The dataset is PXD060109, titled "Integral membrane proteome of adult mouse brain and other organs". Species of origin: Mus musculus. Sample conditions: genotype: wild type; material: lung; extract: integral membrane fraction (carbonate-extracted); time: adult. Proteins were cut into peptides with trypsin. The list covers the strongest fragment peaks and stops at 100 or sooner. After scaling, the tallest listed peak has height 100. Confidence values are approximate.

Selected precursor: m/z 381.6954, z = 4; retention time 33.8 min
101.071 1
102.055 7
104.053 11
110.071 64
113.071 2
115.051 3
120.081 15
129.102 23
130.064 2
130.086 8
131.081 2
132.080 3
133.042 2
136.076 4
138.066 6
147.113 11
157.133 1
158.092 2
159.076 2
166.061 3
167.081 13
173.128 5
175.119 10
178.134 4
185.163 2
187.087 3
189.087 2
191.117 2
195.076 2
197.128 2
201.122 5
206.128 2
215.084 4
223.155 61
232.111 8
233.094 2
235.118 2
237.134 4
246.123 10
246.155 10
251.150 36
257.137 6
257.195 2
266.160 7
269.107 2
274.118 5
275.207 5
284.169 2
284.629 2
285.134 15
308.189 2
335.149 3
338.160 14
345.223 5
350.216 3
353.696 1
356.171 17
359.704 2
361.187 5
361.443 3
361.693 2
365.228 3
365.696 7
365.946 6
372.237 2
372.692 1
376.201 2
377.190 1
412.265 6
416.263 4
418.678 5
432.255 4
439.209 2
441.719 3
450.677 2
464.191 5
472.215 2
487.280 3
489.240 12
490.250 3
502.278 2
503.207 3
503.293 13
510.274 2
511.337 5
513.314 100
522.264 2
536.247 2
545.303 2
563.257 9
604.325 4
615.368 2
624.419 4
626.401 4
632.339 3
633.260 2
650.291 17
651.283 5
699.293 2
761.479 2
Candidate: HFAM[+15.9949]EMHIVHKK, likely; alternatively HFAMEM[+15.9949]HIVHKK, unlikely
Neutral mass: 1522.752 Da
Assigned peaks, taking the likeliest candidate: 147.113 -> y_1 | 275.207 -> y_2 | 412.265 -> y_3 | 511.337 -> y_4 | 624.419 -> y_5 | 761.479 -> y_6 | 285.134 -> b_2 | 356.171 -> b_3 | 503.207 -> b_4 | 450.677 -> b_7 2+ | 129.102 -> y_1-H2O | 130.086 -> y_1-NH3 | 257.195 -> y_2-H2O | 502.278 -> y_8-H2O 2+ | 338.160 -> b_3-H2O | 439.209 -> b_4-CH4SO | 699.293 -> b_6-CH4SO | 257.137 -> a_2 | 365.696 -> parent-CH4SO 4+ | 377.190 -> parent-H2O 4+ | 350.216 -> internal HIV | 365.228 -> internal VHK | 487.280 -> internal HIVH | 102.055 -> E immonium | 104.053 -> M immonium | 110.071 -> H immonium | 120.081 -> F immonium | 365.946 -> parent-CH4SO 4+ M+1